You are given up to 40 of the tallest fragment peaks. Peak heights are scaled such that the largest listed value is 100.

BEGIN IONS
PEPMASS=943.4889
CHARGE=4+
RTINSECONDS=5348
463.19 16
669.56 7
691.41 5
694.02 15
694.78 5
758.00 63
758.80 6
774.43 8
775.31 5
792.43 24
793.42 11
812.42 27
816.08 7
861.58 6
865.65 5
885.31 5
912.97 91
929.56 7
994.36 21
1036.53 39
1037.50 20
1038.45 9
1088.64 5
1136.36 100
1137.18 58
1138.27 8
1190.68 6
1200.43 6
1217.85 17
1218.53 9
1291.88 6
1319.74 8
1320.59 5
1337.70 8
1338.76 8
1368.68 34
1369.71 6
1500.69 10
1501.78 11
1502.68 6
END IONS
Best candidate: (+229.16)-INSFTPFPGFYPC(+125.05)SEVEDPVEK(+229.16)GDRK(+229.16)
ID confidence: 0.90
Other contenders: nothing close
Chemical formula: C164[13C]12H263N36[15N]3O50S
Precursor error: -0.1 ppm
Explained intensity: 59%
Cleavages seen: 9 of 25
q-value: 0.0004
From protein: cGMP-inhibited 3',5'-cyclic phosphodiesterase 3B (Pde3b, Q61409)
Precursor neutral mass: 3769.926 Da
Labelled peaks: [(694.02, "y8(2+)"), (1501.78, "y9"), (816.08, "y10(2+)"), (865.65, "y11(2+)"), (1136.36, "y15(2+)"), (758.00, "y15(3+)"), (1217.85, "y16(2+)"), (812.42, "y16(3+)"), (1368.68, "y19(2+)"), (691.41, "b4"), (792.43, "b5"), (1036.53, "b7"), (1337.70, "b10"), (1500.69, "b11"), (774.43, "b5-H2O"), (793.42, "b5+i"), (1037.50, "b7+i"), (1338.76, "b10+i"), (1502.68, "y9+i")]

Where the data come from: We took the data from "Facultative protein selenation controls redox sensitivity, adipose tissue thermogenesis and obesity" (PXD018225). Organism(s): Mus musculus. Digestion enzyme: trypsin. Fragmentation: CID; instrument: LTQ Orbitrap Velos. Low-resolution MS/MS; allow 0.5 m/z on fragment masses.